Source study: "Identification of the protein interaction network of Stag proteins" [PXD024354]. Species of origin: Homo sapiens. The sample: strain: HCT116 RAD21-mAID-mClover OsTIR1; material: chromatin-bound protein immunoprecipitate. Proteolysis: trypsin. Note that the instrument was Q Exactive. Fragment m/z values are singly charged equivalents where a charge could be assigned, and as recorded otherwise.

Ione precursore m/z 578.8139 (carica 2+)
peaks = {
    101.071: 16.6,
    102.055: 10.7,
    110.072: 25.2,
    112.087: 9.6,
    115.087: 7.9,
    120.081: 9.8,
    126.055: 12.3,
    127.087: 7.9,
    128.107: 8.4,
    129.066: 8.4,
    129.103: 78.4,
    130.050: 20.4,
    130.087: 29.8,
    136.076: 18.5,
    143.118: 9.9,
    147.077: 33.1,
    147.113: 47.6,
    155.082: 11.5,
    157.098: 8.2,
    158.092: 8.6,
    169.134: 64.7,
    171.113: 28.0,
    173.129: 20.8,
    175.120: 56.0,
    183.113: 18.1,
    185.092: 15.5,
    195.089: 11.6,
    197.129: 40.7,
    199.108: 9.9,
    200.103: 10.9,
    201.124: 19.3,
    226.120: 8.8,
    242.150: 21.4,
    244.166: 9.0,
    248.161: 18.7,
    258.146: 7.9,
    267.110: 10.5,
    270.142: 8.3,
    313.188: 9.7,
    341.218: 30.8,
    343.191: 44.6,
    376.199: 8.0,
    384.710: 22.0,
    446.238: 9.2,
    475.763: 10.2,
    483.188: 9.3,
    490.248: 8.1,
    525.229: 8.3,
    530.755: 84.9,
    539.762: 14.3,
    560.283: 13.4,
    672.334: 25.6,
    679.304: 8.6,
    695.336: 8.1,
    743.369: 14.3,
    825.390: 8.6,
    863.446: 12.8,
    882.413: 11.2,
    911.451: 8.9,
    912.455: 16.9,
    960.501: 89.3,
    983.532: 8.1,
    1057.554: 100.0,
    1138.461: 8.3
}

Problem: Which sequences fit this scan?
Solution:
* VPPSDQATITK: 99%

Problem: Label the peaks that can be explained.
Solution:
- 101.071: immonium Q
- 129.103: y1-H2O
- 130.087: y1-NH3
- 147.113: y1
- 169.134: a2
- 197.129: b2
- 248.161: y2
- 525.229: PPSDQ internal
- 695.336: b7
- 863.446: y8
- 960.501: y9
- 1057.554: y10